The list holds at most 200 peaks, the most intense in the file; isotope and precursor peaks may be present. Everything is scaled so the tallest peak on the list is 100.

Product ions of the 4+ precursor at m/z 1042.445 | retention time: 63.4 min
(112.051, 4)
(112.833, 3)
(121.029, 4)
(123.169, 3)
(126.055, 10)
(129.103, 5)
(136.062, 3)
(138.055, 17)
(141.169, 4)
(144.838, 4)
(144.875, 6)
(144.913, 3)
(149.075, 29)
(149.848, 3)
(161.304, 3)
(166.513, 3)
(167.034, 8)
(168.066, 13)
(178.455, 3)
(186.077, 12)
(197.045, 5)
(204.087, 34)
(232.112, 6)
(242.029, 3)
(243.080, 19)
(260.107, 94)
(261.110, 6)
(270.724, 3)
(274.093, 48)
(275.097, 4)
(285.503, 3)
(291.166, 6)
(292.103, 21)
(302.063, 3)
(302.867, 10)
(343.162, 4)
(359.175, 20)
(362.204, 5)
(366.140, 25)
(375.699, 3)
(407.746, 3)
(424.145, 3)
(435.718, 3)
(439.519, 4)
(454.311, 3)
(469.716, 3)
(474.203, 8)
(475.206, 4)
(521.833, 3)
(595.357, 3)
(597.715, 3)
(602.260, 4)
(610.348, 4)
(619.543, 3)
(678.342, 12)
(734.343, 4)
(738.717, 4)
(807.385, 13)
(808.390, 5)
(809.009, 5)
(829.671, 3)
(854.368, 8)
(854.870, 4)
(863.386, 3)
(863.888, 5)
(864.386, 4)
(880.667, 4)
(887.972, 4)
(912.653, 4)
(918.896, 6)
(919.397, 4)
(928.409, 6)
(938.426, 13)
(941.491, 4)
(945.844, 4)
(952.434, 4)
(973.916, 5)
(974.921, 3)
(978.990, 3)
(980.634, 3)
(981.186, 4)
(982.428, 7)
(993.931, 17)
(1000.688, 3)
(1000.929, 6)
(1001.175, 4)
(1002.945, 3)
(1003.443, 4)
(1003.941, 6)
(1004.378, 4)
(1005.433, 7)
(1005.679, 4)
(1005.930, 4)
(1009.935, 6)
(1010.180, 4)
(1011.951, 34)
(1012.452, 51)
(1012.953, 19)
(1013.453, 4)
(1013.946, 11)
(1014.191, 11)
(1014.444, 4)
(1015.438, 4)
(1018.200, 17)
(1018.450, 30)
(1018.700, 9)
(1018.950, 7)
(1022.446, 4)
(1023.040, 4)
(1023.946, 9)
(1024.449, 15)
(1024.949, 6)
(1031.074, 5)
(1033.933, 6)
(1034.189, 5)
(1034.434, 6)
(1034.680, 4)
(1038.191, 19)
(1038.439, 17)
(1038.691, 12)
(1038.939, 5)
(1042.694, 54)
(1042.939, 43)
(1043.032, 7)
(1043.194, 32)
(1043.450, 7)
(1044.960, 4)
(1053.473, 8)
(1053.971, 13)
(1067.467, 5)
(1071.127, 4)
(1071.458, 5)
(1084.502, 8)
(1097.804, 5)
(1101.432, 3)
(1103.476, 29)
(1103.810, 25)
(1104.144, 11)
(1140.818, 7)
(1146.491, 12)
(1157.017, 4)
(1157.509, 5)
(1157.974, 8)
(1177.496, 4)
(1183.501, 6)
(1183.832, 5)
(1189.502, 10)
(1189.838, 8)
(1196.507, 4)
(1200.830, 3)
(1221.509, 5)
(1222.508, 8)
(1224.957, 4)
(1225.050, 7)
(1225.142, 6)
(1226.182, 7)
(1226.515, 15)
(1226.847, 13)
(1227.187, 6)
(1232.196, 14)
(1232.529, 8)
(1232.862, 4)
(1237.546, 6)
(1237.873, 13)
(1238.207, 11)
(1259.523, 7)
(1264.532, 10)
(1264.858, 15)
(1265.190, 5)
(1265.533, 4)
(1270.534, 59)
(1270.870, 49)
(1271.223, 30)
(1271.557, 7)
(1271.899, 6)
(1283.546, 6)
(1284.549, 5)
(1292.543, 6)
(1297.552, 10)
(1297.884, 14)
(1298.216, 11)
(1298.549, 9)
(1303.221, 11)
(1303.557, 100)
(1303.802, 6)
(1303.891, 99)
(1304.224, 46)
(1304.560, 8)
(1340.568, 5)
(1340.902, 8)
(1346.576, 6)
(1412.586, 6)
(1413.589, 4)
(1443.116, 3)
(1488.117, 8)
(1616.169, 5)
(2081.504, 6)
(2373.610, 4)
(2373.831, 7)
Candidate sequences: {"MQVDQEEPHVEEQQQQT(ph)PAENKAESEEMETSQAGSK": "90%"}
Modified residues: phosphorylation on T17
Chemical formula: C164H261N48O73PS2
Theoretical neutral mass: 4165.7366 Da
Cleavages seen: 17 of 35
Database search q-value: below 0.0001
Protein's organism: Homo sapiens
Observed mass: 4165.751 Da
Stretches of unproven order: M1-Q2, E6-Q14, P18-E20, N21-A23, T30-Q32, G34-K36
Peak identities: 129.103 -> y1-H2O+, 232.112 -> a2+, 243.080 -> b2-NH3+, 260.107 -> b2+, 261.110 -> b2+ 13C, 291.166 -> y3+, 343.162 -> QVD internal, 359.175 -> b3+, 362.204 -> y4+, 469.716 -> y9++, 474.203 -> b4+, 475.206 -> b4+ 13C, 602.260 -> b5+, 678.342 -> y7+, 807.385 -> y8+, 808.390 -> y8+ 13C, 854.368 -> b14++, 854.870 -> b14++ 13C, 863.386 -> y16++, 863.888 -> y16++ 13C, 864.386 -> y16++ 13C2, 918.896 -> y17-H2O++, 919.397 -> y17-H2O++ 13C, 938.426 -> y9+, 973.916 -> b16-NH3++, 982.428 -> b16++, 1002.945 -> y19-H2O++, 1003.443 -> y19-H2O++ 13C, 1003.941 -> y19-H2O++ 13C2, 1011.951 -> y19++, 1012.452 -> y19++ 13C, 1012.953 -> y19++ 13C2, 1013.453 -> y19++ 13C3, 1023.946 -> b17-H3PO4++, 1024.449 -> b17-H3PO4++ 13C, 1024.949 -> b17-H3PO4++ 13C2, 1038.191 -> prec-NH3++++, 1038.439 -> prec-NH3++++ 13C, 1038.691 -> prec-NH3++++ 13C2, 1038.939 -> prec-NH3++++ 13C3, 1053.473 -> y20-H3PO4++, 1053.971 -> y20-H3PO4++ 13C, 1067.467 -> y10+, 1157.974 -> y21-NH3++, 1196.507 -> y11+, 1221.509 -> b20++, 1283.546 -> y12+, 1284.549 -> y12+ 13C, 1303.221 -> y34+++, 1412.586 -> y13+, 1413.589 -> y13+ 13C

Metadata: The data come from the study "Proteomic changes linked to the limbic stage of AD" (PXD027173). Sample organism: Homo sapiens. Recorded for this sample: material: brain tissue, entorhinal cortex; clinical group: Alzheimer's disease (Braak stage III-IV); extract: Fe(III)-IMAC phosphopeptide enrichment. The protein sample was treated with trypsin for digestion. Peptides were fragmented with HCD and the spectra were recorded on Q Exactive HF.